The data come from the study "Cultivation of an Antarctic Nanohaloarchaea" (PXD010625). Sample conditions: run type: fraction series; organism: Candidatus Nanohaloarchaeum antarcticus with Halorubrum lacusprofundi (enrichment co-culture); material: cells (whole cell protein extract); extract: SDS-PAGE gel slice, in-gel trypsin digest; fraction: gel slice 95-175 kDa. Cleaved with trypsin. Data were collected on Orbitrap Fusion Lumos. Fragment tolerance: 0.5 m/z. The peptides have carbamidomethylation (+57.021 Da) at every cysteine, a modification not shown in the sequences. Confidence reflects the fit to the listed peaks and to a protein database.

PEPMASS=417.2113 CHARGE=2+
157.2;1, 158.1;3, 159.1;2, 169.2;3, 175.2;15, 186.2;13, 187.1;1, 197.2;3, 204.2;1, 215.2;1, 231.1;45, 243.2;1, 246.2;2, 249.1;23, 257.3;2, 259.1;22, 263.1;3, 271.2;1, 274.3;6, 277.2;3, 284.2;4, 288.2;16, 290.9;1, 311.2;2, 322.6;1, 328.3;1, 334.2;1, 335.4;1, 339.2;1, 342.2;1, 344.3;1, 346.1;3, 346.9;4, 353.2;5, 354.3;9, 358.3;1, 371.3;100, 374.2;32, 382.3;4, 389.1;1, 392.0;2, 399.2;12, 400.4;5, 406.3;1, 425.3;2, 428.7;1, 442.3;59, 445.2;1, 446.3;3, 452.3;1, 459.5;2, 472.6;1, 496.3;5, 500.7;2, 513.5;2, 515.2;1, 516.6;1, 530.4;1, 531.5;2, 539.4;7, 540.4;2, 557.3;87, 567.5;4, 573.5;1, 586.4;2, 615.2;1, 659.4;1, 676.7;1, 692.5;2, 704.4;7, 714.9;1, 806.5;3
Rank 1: EFDAPVR, very high, 99%
Calculated monoisotopic mass: 832.4079 Da
Share of listed intensity explained: 66%
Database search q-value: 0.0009
Precursor neutral mass: 832.408 Da
Order not shown by the fragments: none
Identified fragments: {"175.2": "y_1", "274.3": "y_2", "371.3": "y_3", "442.3": "y_4", "557.3": "y_5", "704.4": "y_6", "277.2": "b_2", "158.1": "y_1-NH3", "354.3": "y_3-NH3", "539.4": "y_5-H2O", "259.1": "b_2-H2O", "374.2": "b_3-H2O", "249.1": "a_2", "540.4": "y_5-H2O M+1"}